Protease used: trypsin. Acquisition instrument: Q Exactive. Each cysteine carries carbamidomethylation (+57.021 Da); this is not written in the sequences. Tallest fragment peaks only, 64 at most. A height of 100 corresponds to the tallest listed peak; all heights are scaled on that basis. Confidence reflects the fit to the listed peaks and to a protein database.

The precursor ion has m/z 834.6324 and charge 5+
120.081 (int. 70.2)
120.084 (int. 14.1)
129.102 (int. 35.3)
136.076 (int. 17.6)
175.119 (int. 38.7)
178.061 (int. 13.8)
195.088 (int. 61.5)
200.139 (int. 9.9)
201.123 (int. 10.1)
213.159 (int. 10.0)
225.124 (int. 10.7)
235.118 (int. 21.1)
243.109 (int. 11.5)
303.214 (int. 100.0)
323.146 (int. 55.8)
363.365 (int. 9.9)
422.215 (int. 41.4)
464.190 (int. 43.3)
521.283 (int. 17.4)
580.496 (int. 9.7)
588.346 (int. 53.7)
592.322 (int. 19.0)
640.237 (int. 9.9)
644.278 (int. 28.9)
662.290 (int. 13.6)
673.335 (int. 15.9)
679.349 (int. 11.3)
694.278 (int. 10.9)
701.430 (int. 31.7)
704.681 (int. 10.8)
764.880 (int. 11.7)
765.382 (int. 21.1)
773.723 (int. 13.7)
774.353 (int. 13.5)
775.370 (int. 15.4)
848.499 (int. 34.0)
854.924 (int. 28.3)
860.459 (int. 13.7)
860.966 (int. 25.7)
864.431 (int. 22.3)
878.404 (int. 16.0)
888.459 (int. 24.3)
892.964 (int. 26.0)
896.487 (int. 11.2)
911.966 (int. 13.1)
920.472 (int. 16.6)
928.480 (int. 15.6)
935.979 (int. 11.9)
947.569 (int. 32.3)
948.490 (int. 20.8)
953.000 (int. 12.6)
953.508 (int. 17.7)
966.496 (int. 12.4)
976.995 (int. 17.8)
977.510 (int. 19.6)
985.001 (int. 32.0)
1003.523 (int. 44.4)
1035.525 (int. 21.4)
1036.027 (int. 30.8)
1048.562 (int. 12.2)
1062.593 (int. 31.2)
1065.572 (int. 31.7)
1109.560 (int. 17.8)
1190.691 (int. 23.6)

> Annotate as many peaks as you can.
{"y1 +R": 175.12, "y2 +K": 303.21, "y5 +GLD": 588.35, "y6 +L": 701.43, "y7 +F": 848.50, "y8 +V": 947.57, "y9 +D": 1062.59, "y10 +K": 1190.69, "y17++": 985.00, "y18++ +T": 1035.53, "b2 +GH": 195.09, "b3 +Q": 323.15, "b4 +V": 422.22, "b5 +V": 521.28, "b6 +A": 592.32, "b7 +S": 679.35, "b10 +SSL": 966.50, "b11 +V": 1065.57, "b15++": 764.88, "b18++ +PTL": 920.47, "y17-CH4SO++": 953.00, "y18-CH4SO++": 1003.52, "b10-H2O": 948.49, "b17-H2O++": 854.92, "b18-NH3++": 911.97, "int(SL)": 201.12, "int(LV)": 213.16, "int(PH)": 235.12, "int(NQ)": 243.11, "int(PHND)": 464.19, "int(PHNDPT)": 662.29, "imm. F": 120.08, "b15++ iso1": 765.38, "y17-CH4SO++ iso1": 953.51, "y18++ iso1": 1036.03}

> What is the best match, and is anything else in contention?
GHQVVASSSLVPHNDPTLLFTNAGM[Oxidation]NQFKDVFLGLDKR
Probability: 0.99

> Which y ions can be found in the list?
y1, y2, y5, y6, y7, y8, y9, y10, y17 and y18.